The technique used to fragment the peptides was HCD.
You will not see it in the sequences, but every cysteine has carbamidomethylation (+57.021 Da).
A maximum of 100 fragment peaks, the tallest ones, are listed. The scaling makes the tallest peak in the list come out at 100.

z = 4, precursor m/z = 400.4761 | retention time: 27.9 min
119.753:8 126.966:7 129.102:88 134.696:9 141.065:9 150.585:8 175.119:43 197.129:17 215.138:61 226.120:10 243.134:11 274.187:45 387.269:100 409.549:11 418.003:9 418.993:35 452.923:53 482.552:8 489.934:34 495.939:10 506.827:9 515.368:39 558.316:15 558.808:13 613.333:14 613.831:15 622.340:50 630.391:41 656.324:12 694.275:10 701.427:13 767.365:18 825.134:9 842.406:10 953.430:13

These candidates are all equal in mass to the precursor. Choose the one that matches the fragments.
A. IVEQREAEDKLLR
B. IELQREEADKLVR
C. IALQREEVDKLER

Best fit: B
Count the b and y ions that match: 2 for A, 11 for B and 2 for C.

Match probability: 99%
Fragment matches:
| m/z | ion |
|---|---|
| 175.119 | y1 |
| 274.187 | y2 |
| 387.269 | y3 |
| 515.368 | y4 |
| 630.391 | y5 |
| 701.427 | y6 |
| 558.316 | y9^2+ |
| 622.340 | y10^2+ |
| 452.923 | y11^3+ |
| 495.939 | y12^3+ |
| 243.134 | b2 |
| 613.333 | y10-H2O^2+ |
| 613.831 | y10-NH3^2+ |
| 215.138 | a2 |